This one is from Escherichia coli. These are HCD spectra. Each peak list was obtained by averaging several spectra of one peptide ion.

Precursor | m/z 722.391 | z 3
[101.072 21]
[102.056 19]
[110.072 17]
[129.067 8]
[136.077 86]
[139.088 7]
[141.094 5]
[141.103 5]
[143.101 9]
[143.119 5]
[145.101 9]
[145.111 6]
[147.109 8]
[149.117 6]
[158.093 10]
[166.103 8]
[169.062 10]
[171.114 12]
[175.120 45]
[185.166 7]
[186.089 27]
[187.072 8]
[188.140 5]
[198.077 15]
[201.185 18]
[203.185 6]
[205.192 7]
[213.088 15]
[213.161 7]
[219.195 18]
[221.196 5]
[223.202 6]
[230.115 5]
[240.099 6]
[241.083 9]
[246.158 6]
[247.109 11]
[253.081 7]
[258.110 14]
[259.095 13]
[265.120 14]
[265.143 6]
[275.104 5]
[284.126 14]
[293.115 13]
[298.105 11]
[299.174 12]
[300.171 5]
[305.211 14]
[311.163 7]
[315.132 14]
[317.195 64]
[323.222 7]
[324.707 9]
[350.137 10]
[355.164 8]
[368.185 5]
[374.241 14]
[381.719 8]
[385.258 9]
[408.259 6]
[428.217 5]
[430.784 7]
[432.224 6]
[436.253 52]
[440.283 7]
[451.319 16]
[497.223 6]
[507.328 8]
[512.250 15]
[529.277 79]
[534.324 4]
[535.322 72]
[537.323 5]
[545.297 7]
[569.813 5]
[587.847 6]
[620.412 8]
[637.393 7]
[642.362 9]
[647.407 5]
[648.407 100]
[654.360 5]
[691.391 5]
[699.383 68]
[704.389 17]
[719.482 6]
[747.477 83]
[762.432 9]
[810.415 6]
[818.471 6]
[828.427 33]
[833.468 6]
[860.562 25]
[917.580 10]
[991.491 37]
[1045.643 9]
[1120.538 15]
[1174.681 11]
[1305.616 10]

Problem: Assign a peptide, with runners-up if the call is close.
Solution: [+304.2054]-MVLVLGQEYEGLPDAAR
Est. probability: 99%
Not ruled out: -

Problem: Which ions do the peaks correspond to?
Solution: 175.120 [y1] | 246.158 [y2] | 317.195 [y3] | 432.224 [y4] | 529.277 [y5] | 265.143 [y5++] | 642.362 [y6] | 699.383 [y7] | 828.427 [y8] | 991.491 [y9] | 1120.538 [y10] | 1305.616 [y12] | 436.253 [b1] | 535.322 [b2] | 648.407 [b3] | 747.477 [b4] | 860.562 [b5] | 917.580 [b6] | 1045.643 [b7] | 1174.681 [b8] | 158.093 [y1-NH3] | 300.171 [y3-NH3] | 512.250 [y5-NH3] | 810.415 [y8-H2O] | 408.259 [a1] | 507.328 [a2] | 620.412 [a3] | 719.482 [a4] | 143.119 [internal-LG-CO] | 169.062 [internal-EG-H2O] | 171.114 [internal-LG] | 185.166 [internal-VL-CO] | 186.089 [internal-GQ] | 187.072 [internal-EG] | 213.088 [internal-PD] | 213.161 [internal-VL] | 230.115 [internal-QE-CO] | 240.099 [internal-QE-H2O] | 258.110 [internal-QE] | 265.120 [internal-EY-CO] | 275.104 [internal-EY-H2O] | 284.126 [internal-PDA] | 293.115 [internal-EY] | 299.174 [internal-LGQ] | 315.132 [internal-GQE] | 350.137 [internal-YEG] | 355.164 [internal-PDAA] | 428.217 [internal-LGQE] | 101.072 [imm. Q] | 102.056 [imm. E] | 136.077 [imm. Y] | 305.211 [intact tag]

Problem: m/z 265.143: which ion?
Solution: Peak m/z 265.143 -> y5++: the last 5 residues (PDAAR), charge 2+.

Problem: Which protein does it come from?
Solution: Uncharacterized tRNA/rRNA methyltransferase YfiF (yfiF, P0AGJ5), residues 292 to 308.